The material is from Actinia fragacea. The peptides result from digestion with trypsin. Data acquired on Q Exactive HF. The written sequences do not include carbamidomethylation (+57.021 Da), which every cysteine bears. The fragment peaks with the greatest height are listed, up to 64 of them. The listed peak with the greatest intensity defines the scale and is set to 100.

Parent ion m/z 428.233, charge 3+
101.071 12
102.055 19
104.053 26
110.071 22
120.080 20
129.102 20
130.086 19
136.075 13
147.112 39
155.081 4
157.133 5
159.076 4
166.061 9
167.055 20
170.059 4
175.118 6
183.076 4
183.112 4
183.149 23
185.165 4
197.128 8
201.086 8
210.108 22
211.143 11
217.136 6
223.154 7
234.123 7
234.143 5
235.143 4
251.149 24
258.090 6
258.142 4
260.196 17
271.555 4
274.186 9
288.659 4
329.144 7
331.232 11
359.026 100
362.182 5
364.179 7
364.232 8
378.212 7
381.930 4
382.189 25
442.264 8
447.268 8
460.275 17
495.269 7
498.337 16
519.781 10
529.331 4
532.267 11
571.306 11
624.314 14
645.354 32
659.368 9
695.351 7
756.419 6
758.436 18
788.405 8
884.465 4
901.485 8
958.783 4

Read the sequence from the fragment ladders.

Neutral precursor mass: 1281.677 Da, from m/z 428.233 at charge 3+.

y series, read from the C-terminus, beginning at water plus a proton (19.018):
y1 147.112: +128.094 = K
y2 260.196: +113.084 = L/I
y3 331.232: +71.036 = A
y4 460.275: +129.043 = E
y6 659.368: +199.093 = maybe A + Q; order not shown
y7 788.405: +129.037 = E
The last y ion falls 494.28 short of MH+, which corresponds to an unresolved gap

We read the b series from the N-terminus, starting from a proton (1.007):
b? 382.189: +381.182 = an unresolved gap
b? 495.269: +113.080 = L/I
b? 624.314: +129.045 = E
b? 695.351: +71.037 = A

The complement of y 460.275 lies 128.07 from b 695.351: Q

Reading, N- to C-terminus: <gap 381.182>LEAQEALK (unresolved stretches are given as masses). Each L may be isoleucine.

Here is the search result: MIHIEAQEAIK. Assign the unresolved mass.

381.182 = MIH (calculated 381.183)
Total: 1281.675 Da calculated, 1281.677 Da from the precursor.

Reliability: high, 99%
Fragment matches: {"imm Q": 101.07, "imm E": 102.06, "imm M": 104.05, "imm H": 110.07, "y1-H2O": 129.10, "y1-NH3": 130.09, "y1": 147.11, "a2": 217.14, "y2": 260.20, "int EAQ": 329.14, "y3": 331.23, "b3-H2O": 364.18, "int IHI": 364.23, "b3": 382.19, "y4-H2O": 442.26, "y4": 460.28, "b4": 495.27, "y9++": 519.78, "y5-NH3": 571.31, "b5": 624.31, "y6": 659.37, "b6": 695.35, "y7": 788.41, "y8-NH3": 884.47}